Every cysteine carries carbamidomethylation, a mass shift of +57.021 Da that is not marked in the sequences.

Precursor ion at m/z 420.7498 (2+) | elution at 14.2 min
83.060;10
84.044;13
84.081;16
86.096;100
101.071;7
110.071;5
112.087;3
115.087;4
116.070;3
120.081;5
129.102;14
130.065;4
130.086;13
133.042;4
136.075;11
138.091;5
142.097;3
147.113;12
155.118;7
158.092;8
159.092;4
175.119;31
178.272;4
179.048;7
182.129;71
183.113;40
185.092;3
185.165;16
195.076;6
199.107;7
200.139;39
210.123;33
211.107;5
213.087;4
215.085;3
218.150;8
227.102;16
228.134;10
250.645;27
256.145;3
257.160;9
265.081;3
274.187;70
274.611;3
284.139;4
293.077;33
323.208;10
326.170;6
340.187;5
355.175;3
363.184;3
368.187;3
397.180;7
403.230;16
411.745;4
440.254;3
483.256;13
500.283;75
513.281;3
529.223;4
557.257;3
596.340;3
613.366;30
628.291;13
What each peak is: [(175.119, "y1"), (274.187, "y2"), (403.230, "y3"), (500.283, "y4"), (250.645, "y4++"), (613.366, "y5"), (228.134, "b2"), (158.092, "y1-NH3"), (257.160, "y2-NH3"), (483.256, "y4-NH3"), (596.340, "y5-NH3"), (210.123, "b2-H2O"), (211.107, "b2-NH3"), (323.208, "b3-H2O"), (101.071, "a1"), (200.139, "a2"), (411.745, "precursor-H2O++"), (199.107, "int PE-CO"), (227.102, "int PE"), (326.170, "int PEV"), (340.187, "int LPE"), (84.044, "immonium E-H2O"), (86.096, "immonium L/I"), (112.087, "immonium R-NH3")]
Potential peptides:
1) QVLPEVR | secure
Theoretical neutral mass: 839.4865 Da
Precursor mass error: -1.7 ppm
Share of listed intensity explained: 59%
Backbone bonds with an ion: 5 of 6
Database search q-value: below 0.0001
Organism: Homo sapiens
Observed mass: 839.485 Da
Order taken from the database: Q1-V2

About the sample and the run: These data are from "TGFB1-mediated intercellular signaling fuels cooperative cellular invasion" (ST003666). The material is from Homo sapiens. Protease for the digest: trypsin. Instrument: Thermo Orbitrap Fusion Lumos Tribrid, HCD.